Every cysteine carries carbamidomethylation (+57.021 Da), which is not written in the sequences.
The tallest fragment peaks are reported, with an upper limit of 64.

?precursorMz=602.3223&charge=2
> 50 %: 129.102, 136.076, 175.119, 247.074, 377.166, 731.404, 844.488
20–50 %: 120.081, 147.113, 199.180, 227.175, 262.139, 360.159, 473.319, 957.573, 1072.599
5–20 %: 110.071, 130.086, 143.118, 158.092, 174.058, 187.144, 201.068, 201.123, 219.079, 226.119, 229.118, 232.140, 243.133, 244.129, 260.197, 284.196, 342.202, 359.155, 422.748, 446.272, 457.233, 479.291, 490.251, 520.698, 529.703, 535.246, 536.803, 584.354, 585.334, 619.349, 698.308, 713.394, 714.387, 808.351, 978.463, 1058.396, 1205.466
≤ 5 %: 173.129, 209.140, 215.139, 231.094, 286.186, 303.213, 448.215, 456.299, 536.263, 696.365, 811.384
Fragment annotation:
175.119: y1 +R
303.213: y2 +K
473.319: y4 +GL
731.404: y6 +EE
844.488: y7 +L
422.748: y7^2
957.573: y8 +L
479.291: y8^2
1072.599: y9 +D
536.803: y9^2
247.074: b2 +MD
360.159: b3 +L
158.092: y1-NH3
286.186: y2-NH3
584.354: y5-H2O
585.334: y5-NH3
713.394: y6-H2O
219.079: a2
199.180: int. LL-CO
201.123: int. DL-CO
215.139: int. LE-CO
227.175: int. LL
229.118: int. DL
243.133: int. LE
342.202: int. DLL
Top hit: MDLLEEGLKR 99%
Modified residues: none | Intensity explained: 54% | Backbone bonds with an ion: 7 of 9 | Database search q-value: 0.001 | Protein: Arginine--tRNA ligase, cytoplasmic (Rars1, Q9D0I9) | Residues: 463-472 | Cleavage: one end was not made by the enzyme

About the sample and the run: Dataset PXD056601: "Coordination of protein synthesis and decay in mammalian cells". The analysed material came from Mus musculus. Proteolytic enzyme: trypsin. The instrument in this experiment was Orbitrap Exploris 480; ions were fragmented by HCD.